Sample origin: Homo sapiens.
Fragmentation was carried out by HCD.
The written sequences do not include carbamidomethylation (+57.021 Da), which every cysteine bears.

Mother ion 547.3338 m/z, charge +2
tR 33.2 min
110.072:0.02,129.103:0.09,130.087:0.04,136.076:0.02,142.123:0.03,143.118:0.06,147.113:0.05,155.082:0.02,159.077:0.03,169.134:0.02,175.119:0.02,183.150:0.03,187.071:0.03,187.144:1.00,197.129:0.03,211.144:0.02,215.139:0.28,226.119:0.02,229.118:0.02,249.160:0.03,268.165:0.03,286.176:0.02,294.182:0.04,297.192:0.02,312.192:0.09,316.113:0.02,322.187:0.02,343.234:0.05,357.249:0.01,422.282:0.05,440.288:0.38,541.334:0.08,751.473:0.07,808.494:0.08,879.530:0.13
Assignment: TLAGPLTPPVK
Chance of being right: 0.99
Other candidates: none
Mods: none; Elemental formula: C51H88N12O14; Calculated mass: 1092.6543 Da; Precursor mass error: -1.1 ppm; Backbone bonds with an ion: 7 of 10; Source protein: Negative elongation factor A (NELFA, Q9H3P2); Neutral mass: 1092.653 Da; Order not shown by the fragments: T1-L2, P5-L6, P9-V10
Explained peaks:
a2	187.14
y4	440.29
b2	215.14
y9	879.53
y1-H2O	129.10
int PLT	312.19
y8	808.49
y5	541.33
y7	751.47
y3	343.23
y1	147.11
y1-NH3	130.09
int PPV	294.18
int PL-CO	183.15
b3-H2O	268.17
b2-H2O	197.13
b3	286.18
int PL	211.14
int GP	155.08
int AGP	226.12